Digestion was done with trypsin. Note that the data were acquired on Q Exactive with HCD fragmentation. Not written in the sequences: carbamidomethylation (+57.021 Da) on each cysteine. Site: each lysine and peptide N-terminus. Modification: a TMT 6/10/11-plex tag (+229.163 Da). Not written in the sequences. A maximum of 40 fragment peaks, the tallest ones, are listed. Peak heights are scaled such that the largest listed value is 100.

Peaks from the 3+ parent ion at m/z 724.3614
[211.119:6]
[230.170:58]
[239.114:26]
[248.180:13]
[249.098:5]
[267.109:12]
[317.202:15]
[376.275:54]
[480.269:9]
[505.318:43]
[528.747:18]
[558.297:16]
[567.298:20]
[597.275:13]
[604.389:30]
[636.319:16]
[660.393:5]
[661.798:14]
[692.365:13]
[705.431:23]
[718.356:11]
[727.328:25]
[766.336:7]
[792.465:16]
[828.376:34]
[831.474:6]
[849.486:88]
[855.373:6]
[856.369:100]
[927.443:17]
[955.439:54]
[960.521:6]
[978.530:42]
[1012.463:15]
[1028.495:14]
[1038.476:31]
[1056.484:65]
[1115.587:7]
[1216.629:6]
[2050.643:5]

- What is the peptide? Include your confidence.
  SYSCQ[Deamidated]VTHEGSTVEK
Confidence: 99%

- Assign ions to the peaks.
  internal TH-CO 211.119, cleaved tag 230.170, internal TH 239.114, internal HE-H2O 249.098, internal HE 267.109, b1 317.202, y1 376.275, b2 480.269, y2 505.318, y8++ 558.297, b3 567.298, b8++ 597.275, y3 604.389, b9++ 661.798, y4 705.431, precursor-H2O+++ 718.356, b4 727.328, y5 792.465, a5 828.376, y6-H2O 831.474, y6 849.486, b5 856.369, a6 927.443, b6 955.439, y7-H2O 960.521, y7 978.530, a7 1028.495, b7-H2O 1038.476, b7 1056.484, y8 1115.587, y9 1216.629

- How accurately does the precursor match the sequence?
  Since the calculated m/z is 724.3612, the error works out to +0.3 ppm.

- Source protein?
  Immunoglobulin lambda-1 light chain (P0DOX8), residues 194 to 208 (other genes whose proteins hold it: 5).

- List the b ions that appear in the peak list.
  b1, b2, b3, b4, b5, b6, b7, b8 and b9.

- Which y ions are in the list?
  y1, y2, y3, y4, y5, y6, y7, y8 and y9.